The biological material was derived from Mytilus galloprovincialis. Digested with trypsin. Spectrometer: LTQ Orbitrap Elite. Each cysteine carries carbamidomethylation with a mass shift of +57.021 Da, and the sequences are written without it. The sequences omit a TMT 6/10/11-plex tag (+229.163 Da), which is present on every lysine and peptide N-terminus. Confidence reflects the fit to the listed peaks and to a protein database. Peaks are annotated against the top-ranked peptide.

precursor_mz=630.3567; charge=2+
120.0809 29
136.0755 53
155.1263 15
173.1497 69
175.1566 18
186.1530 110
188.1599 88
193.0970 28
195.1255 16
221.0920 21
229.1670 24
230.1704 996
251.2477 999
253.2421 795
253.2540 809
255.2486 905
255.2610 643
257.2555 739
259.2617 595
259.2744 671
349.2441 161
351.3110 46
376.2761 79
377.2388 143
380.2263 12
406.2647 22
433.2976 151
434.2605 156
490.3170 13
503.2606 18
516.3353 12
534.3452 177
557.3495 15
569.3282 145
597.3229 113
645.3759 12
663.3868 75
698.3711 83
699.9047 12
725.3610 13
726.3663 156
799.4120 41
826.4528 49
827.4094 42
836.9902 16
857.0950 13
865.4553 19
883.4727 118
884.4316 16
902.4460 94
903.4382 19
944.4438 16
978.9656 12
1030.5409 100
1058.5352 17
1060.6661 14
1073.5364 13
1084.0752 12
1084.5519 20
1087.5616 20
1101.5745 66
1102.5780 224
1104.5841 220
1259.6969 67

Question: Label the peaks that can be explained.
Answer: y1 +K 376.2761, y2 +G 433.2976, y3 +T 534.3452, y4 +E 663.3868, y5 +Y 826.4528, y6 +G 883.4727, b1 +F 377.2388, b2 +G 434.2605, b3 +Y 597.3229, b4 +E 726.3663, b5 +T 827.4094, b6 +G 884.4316, y3-H2O 516.3353, y4-H2O 645.3759, y6-H2O 865.4553, a1 349.2441, a2 406.2647, a3 569.3282, a4 698.3711, precursor 1259.6969, immonium F 120.0809, immonium Y 136.0755, cleaved tag 230.1704

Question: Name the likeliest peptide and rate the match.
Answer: FGYETGK
Match probability: 0.99
Also possible: -

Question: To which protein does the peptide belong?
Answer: Vitellogenin domain-containing protein (MGAL_10B060088, A0A8B6F476), residues 38 to 44; number of other genes with the same peptide: 3.

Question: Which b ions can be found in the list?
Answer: b1, b2, b3, b4, b5 and b6.

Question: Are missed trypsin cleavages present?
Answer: No, none.

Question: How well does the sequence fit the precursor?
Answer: Calculated m/z 630.3554 implies an error of +2.0 ppm.